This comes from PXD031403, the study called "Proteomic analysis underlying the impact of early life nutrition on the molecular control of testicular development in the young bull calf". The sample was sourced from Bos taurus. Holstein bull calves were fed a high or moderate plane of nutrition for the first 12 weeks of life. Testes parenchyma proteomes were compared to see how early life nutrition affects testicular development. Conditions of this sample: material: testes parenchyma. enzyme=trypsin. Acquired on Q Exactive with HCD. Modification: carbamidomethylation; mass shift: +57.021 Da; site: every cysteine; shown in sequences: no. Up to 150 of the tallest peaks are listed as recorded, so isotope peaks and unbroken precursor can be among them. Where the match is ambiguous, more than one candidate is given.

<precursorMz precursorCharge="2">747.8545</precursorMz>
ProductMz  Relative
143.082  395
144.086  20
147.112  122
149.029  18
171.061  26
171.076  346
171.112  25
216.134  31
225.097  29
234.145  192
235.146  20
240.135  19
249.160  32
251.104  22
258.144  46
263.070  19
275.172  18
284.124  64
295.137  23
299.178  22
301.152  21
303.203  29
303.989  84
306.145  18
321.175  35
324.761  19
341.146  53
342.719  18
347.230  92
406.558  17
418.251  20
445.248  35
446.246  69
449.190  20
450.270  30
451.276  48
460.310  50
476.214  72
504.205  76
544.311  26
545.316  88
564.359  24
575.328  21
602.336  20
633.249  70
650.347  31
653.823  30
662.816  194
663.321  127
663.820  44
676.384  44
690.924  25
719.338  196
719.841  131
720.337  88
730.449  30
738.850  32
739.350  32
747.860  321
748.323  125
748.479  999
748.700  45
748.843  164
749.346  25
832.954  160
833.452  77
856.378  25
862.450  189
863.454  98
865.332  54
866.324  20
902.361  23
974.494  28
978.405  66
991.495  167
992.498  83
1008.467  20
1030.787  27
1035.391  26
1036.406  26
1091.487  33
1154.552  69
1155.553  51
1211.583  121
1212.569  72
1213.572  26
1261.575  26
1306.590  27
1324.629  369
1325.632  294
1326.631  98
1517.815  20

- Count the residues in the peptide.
  The peptide is 14 residues long.

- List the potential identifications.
  GP[+15.9949]P[+15.9949]GYEGETDIISK 90%

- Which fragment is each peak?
  143.082: a2 | 1324.629: y12 | 171.076: b2 | 1325.632: y12 M+1 | 719.338: y13++ | 662.816: y12++ | 234.145: y2 | 862.450: y8 | 991.495: y9 | 719.841: y13++ M+1 | 663.321: y12++ M+1 | 147.112: y1 | 1211.583: y11 | 1326.631: y12 M+2 | 863.454: y8 M+1 | 347.230: y3 | 720.337: y13++ M+2 | 992.498: y9 M+1 | 504.205: b5 | 476.214: a5 | 633.249: b6 | 1154.552: y10 | 284.124: b3 | 341.146: b4 | 1155.553: y10 M+1 | 460.310: y4 | 663.820: y12++ M+2 | 676.384: y6 | 738.850: prec-H2O++ | 739.350: prec-H2O++ M+1 | 216.134: y2-H2O | 1035.391: b10 | 1261.575: b12 | 902.361: b9-H2O | 144.086: a2 M+1 | 235.146: y2 M+1

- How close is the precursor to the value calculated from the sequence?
  Calculated m/z: 747.8516; error: +3.9 ppm.

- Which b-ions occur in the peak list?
  b2, b3, b4, b5, b6, b10 and b12.